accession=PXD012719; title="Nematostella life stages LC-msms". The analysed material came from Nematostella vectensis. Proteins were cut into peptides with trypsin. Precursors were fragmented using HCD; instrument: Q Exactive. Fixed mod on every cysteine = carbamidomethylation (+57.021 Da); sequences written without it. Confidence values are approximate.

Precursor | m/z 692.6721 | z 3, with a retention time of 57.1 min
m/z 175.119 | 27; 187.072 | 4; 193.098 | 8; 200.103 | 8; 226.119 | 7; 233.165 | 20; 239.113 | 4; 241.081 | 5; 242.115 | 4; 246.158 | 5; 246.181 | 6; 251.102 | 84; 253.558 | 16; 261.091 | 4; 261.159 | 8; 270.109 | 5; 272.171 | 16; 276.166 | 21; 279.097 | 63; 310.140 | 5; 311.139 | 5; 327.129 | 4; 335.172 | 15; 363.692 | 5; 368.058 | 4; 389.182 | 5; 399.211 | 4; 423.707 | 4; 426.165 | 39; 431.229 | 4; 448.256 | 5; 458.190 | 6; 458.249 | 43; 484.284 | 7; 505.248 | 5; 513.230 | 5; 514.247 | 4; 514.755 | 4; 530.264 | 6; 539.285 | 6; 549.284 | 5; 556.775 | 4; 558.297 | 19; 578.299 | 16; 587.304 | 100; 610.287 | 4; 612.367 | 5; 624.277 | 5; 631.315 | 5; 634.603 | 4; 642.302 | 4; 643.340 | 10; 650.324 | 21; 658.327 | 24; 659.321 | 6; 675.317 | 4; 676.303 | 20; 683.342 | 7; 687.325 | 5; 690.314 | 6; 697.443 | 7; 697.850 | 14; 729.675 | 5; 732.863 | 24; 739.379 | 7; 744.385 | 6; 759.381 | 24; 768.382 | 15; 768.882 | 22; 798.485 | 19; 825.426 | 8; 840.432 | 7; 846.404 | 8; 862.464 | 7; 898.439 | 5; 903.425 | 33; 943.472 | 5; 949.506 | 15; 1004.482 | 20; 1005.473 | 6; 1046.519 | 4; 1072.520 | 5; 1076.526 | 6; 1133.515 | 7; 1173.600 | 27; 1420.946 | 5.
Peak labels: y1 (175.12), y3 (458.25), y5 (658.33), y6 (759.38), y7 (846.40), y7²⁺ (423.71), y8 (903.43), y9 (1004.48), y10 (1133.52), b5 (530.26), b6 (643.34), b7 (744.39), b9 (943.47), b10 (1072.52), b13²⁺ (659.32), b5-NH3 (513.23), b7-H2O²⁺ (363.69), b8-H2O²⁺ (399.21)
Best hit: KEASNLTAQETGSTAEPWR
Est. probability: 99%
Monoisotopic mass: 2074.9920 Da
Error: +1.2 ppm
Explained intensity: 22%
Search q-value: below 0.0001
Measured neutral mass: 2074.994 Da
Order not shown by the fragments: K1-N5, A8-Q9, A15-E16, P17-W18
Looks chimeric with: DYFLAAGYPPDHDKHTVK, 3+, precursor 692.00. Ions: y2 (246.18), b2 (279.10), b3 (426.17), y4 (484.28), b5 (610.29), y10 (1173.60)